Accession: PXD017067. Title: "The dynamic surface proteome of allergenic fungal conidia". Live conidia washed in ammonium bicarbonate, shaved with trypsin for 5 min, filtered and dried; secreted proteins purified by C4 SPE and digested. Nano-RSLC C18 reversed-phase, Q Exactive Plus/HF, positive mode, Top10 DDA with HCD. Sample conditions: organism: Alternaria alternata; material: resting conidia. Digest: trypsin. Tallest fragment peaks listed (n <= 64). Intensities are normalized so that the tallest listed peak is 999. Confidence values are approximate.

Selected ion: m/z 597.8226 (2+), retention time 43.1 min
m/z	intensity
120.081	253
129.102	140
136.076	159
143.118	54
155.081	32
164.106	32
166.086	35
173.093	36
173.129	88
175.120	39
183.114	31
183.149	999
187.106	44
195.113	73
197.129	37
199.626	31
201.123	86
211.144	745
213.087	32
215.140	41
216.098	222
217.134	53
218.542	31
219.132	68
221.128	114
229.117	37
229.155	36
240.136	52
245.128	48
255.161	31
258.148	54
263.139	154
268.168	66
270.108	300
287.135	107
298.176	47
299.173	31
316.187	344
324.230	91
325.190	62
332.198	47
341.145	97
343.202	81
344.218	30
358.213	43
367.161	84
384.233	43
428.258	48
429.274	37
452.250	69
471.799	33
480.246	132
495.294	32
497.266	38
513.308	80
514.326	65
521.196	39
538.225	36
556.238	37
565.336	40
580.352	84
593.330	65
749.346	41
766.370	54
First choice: TNAPGDPIIPIS
Confidence: very strong, 99%
Calculated mass: 1193.6292 Da | Mass error: +1.2 ppm | Bonds covered: 6 of 11 | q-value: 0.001 | Protein: Obg-like ATPase 1 (AA0117_g406, A0A177DR45) | Protein positions: 254-265 | Measured neutral mass: 1193.631 Da | Specificity: one end was not made by the enzyme | Stretches of unproven order: T1-N2, P4-D6, P7-I8, I11-S12
Explained peaks:
  316.187 y(3)
  270.108 b(3)-NH3
  216.098 b(2)
  480.246 internal PGDPI
  287.135 b(3)
  341.145 internal APGD
  324.230 internal PII
  201.123 y(2)-H2O
  367.161 b(4)-NH3
  219.132 y(2)
  593.330 internal PGDPII
  766.370 b(8)
  298.176 y(3)-H2O
  749.346 b(8)-NH3
  429.274 y(4)
  556.238 b(6)
  538.225 b(6)-H2O